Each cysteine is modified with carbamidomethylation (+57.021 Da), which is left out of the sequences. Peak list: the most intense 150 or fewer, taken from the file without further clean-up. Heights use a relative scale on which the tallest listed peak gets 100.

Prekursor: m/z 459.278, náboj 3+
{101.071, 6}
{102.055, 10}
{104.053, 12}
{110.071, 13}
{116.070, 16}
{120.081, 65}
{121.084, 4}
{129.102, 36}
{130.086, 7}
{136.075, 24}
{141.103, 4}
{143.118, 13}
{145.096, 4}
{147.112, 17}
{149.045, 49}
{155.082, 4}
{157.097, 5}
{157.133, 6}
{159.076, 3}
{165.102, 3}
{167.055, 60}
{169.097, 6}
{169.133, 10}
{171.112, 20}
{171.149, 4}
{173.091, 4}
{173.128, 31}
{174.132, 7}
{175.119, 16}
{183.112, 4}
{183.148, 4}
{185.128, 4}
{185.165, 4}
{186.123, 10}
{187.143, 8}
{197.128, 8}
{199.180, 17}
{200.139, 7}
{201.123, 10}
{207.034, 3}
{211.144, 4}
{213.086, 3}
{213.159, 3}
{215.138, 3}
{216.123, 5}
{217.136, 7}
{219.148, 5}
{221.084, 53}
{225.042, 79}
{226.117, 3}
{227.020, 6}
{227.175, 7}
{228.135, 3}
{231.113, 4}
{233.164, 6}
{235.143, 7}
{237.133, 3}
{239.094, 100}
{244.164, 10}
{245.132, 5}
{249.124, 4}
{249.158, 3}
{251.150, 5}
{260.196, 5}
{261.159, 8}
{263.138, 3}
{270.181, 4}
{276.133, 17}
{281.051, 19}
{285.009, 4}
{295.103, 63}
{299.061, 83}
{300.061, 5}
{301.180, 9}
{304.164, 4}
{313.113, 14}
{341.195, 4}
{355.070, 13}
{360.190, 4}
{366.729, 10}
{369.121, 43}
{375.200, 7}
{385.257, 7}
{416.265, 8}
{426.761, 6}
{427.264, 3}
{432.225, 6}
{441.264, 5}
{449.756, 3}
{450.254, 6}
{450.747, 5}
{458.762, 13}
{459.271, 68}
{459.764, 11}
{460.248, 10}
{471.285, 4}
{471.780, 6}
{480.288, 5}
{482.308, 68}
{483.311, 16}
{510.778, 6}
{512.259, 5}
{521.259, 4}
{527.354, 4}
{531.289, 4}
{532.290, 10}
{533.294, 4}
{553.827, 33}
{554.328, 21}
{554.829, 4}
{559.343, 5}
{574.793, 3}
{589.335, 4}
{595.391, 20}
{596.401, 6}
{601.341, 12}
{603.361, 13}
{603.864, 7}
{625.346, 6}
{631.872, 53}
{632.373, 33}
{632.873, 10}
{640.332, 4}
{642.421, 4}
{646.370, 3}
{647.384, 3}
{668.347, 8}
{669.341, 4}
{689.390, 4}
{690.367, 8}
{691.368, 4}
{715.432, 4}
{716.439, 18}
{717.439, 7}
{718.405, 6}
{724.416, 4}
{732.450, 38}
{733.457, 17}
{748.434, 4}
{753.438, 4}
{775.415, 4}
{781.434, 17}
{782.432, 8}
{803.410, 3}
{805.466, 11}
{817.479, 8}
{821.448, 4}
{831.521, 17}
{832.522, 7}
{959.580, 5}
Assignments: 175.119 = y1; 385.257 = y3; 482.308 = y4; 595.391 = y5; 732.450 = y6; 366.729 = y6(2+); 831.521 = y7; 416.265 = y7(2+); 959.580 = y8; 480.288 = y8(2+); 553.827 = y9(2+); 603.361 = y10(2+); 631.872 = y11(2+); 171.112 = b2; 270.181 = b3; 781.434 = b7; 471.780 = y8-NH3(2+); 143.118 = a2; 753.438 = a7; 304.164 = internal-GVF; 375.200 = internal-VFQ; 432.225 = internal-GVFQ; 512.259 = internal-FQVH; 101.071 = Imm-Q; 110.071 = Imm-H; 120.081 = Imm-F; 121.084 = Imm-F 13C; 483.311 = y4 13C; 554.328 = y9(2+) 13C; 554.829 = y9(2+) 13C2; 603.864 = y10(2+) 13C; 632.373 = y11(2+) 13C; 632.873 = y11(2+) 13C2; 733.457 = y6 13C; 782.432 = b7 13C; 832.522 = y7 13C
Ranking: {"LGVFQVHLPPLR": "99%"}
Mods: none | Share of listed intensity explained: 31% | Cleavages seen: 10 of 11

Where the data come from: Pellets and lyophilized supernatants were lysed in SDS/TEAB, reduced with DTT, alkylated with IAA and trypsin-digested on S-Trap columns. 1D nanoLC-MS/MS ran on a 75 cm C18 column with a 140 min gradient on an Orbitrap Exploris 480, top-15 DDA. Digested with trypsin. Acquisition: HCD on Orbitrap Exploris 480.